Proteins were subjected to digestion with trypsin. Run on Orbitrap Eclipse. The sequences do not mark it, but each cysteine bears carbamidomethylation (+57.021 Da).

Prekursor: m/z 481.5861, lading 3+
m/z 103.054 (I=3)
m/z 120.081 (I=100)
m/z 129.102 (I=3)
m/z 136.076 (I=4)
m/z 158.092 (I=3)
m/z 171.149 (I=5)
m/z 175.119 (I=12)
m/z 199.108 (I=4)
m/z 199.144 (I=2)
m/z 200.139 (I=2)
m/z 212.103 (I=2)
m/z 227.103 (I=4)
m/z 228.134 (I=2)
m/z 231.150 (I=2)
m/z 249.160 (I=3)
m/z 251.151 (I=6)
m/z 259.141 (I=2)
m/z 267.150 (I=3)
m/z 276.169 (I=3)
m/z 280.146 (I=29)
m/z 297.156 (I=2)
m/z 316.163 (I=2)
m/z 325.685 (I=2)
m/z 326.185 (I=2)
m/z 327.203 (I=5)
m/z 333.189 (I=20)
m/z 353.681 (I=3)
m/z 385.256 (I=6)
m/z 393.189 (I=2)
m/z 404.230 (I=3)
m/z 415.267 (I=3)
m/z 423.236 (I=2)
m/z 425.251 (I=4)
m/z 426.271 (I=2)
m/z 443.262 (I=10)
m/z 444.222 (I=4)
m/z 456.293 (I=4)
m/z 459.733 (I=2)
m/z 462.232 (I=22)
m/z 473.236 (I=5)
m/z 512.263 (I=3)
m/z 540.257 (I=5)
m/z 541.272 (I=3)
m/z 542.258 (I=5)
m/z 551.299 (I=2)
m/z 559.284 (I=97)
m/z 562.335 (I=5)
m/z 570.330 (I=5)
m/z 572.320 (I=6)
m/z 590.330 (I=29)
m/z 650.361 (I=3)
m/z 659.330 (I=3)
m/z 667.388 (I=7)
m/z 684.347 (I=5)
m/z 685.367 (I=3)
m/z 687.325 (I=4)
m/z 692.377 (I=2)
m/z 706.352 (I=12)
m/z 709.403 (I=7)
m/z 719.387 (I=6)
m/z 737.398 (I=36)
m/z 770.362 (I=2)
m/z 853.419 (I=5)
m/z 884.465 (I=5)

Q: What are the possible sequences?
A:
* KGASVFFFPEGTR, probability 99%

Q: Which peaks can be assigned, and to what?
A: b3-H2O++ at 120.08, y1-NH3 at 158.09, y1 at 175.12, internal PE-CO at 199.11, internal PE at 227.10, y2-NH3 at 259.14, y2 at 276.17, y5++ at 280.15, y3-NH3 at 316.16, b4-H2O at 326.19, y3 at 333.19, y6++ at 353.68, a5 at 415.27, b5-H2O at 425.25, b5 at 443.26, y4-H2O at 444.22, y4 at 462.23, y5-H2O at 541.27, y5-NH3 at 542.26, y5 at 559.28, a6 at 562.34, b6-H2O at 572.32, b6 at 590.33, y6 at 706.35, a7 at 709.40, b7-H2O at 719.39, b7 at 737.40, y7 at 853.42, b8 at 884.47
Probably co-isolated: VVQVFSDPNAPLR/3 at m/z 481.26, with b2 at 199.14, b3 at 327.20, y3 at 385.26, b4 at 426.27, y4 at 456.29, y6 at 667.39